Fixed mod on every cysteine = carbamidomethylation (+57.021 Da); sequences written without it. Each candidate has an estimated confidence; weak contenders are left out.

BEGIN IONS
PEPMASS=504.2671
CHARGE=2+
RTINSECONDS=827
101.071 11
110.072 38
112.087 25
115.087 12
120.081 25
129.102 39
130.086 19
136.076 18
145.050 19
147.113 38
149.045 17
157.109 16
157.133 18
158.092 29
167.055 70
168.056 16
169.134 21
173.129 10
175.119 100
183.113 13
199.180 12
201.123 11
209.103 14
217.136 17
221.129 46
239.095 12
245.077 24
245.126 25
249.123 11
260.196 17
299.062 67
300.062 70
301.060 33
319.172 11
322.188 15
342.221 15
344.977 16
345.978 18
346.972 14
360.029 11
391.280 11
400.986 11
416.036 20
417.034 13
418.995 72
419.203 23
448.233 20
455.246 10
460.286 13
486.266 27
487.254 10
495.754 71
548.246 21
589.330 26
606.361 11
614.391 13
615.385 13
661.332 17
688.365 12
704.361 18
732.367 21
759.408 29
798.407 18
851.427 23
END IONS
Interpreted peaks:
ion	m/z
y1	175.119
y4	460.286
y5	589.330
y6	704.361
y7	851.427
b3	419.203
b4	548.246
b5	661.332
b6	732.367
y1-H2O	157.109
y1-NH3	158.092
precursor-NH3(2+)	495.754
imm R-NH3	112.087
imm F	120.081
Rank 1: RFDELATR (confident, 99%)
Mods: none
Molecular formula: C43H70N14O14
Calculated mass: 1006.5196 Da
Error: +0.1 ppm
Backbone bonds with an ion: 7 of 7
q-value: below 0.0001
Measured neutral mass: 1006.520 Da

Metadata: Species sampled: Chlamydomonas reinhardtii. Experimental condition: strain: 21gr (CC-1690, mt+); genotype: wild type; material: cilia. Proteins were cut into peptides with trypsin. The instrument was Q Exactive HF, and the fragmentation method was HCD.